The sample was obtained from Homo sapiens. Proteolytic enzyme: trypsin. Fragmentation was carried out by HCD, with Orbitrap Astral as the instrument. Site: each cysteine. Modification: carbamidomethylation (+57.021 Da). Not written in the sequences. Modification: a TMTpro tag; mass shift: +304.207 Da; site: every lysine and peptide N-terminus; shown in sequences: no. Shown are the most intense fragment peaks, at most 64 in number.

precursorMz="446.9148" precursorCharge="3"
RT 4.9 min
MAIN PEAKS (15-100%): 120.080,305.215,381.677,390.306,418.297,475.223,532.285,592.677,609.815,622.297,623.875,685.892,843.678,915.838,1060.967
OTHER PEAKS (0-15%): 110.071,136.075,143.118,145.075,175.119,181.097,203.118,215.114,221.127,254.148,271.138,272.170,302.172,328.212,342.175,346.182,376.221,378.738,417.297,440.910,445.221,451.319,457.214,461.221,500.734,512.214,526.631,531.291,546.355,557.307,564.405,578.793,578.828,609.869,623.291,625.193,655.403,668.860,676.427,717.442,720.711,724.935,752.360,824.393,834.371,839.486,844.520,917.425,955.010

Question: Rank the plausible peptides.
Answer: IPTTFENGR (secure)

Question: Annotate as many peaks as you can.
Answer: 120.08 [imm(F)]; 175.12 [y1]; 215.11 [y2-NH3]; 305.22 [tag ion]; 346.18 [y3]; 390.31 [a1]; 418.30 [b1]; 440.91 [precursor-H2O^3+]; 457.21 [y4-H2O]; 461.22 [y8^2+]; 475.22 [y4]; 622.30 [y5]; 717.44 [b4]; 824.39 [y7]